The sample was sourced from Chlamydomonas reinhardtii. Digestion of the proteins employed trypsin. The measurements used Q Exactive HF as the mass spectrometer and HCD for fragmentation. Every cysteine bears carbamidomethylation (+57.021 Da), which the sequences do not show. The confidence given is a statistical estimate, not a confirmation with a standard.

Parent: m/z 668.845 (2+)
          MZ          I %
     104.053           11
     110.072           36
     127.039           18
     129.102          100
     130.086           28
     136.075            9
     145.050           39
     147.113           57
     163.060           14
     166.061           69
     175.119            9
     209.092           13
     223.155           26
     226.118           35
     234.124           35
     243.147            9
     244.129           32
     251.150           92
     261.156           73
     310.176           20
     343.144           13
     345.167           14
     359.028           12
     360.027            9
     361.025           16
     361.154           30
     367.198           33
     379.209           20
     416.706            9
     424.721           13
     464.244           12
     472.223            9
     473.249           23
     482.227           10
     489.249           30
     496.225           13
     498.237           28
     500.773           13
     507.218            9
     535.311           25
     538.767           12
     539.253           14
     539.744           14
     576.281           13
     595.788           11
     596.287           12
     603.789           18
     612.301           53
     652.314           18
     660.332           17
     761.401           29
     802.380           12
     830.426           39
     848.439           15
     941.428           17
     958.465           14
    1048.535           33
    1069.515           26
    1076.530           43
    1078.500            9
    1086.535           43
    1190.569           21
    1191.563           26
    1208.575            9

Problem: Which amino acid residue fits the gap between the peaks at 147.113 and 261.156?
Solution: The residue mass of asparagine (N) is 114.043, which matches the gap of 114.043.

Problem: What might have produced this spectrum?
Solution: IHQRPESPMNK
How sure: 0.99

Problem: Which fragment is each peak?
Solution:
m/z 104.053: M immonium
m/z 110.072: H immonium
m/z 129.102: y1-H2O
m/z 130.086: y1-NH3
m/z 147.113: y1
m/z 223.155: a2
m/z 243.147: y2-H2O
m/z 244.129: y2-NH3
m/z 251.150: b2
m/z 261.156: y2
m/z 343.144: int(PMN)
m/z 379.209: b3
m/z 424.721: b7++
m/z 464.244: b8-H2O++
m/z 472.223: y4-NH3
m/z 473.249: b8++
m/z 489.249: y4
m/z 535.311: b4
m/z 538.767: b9++
m/z 576.281: y5
m/z 595.788: b10++
m/z 596.287: b10++ iso1
m/z 603.789: y10-NH3++
m/z 612.301: y10++
m/z 660.332: precursor-NH3++
m/z 761.401: b6
m/z 802.380: y7
m/z 830.426: b7-H2O
m/z 848.439: b7
m/z 1048.535: a9
m/z 1069.515: y9-NH3
m/z 1076.530: b9
m/z 1086.535: y9
m/z 1190.569: b10
m/z 1191.563: b10 iso1

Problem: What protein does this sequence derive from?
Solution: Kinesin motor domain-containing protein (CHLRE_12g546100v5, A0A2K3D6I6), residues 966 to 976.

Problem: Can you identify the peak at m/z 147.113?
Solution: mz=147.113; ion=y1; description=the last residue (K), charge 1+

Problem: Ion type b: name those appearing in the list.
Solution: b2, b3, b4, b6, b7, b8, b9 and b10.

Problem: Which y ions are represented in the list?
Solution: y1, y2, y4, y5, y7, y9 and y10.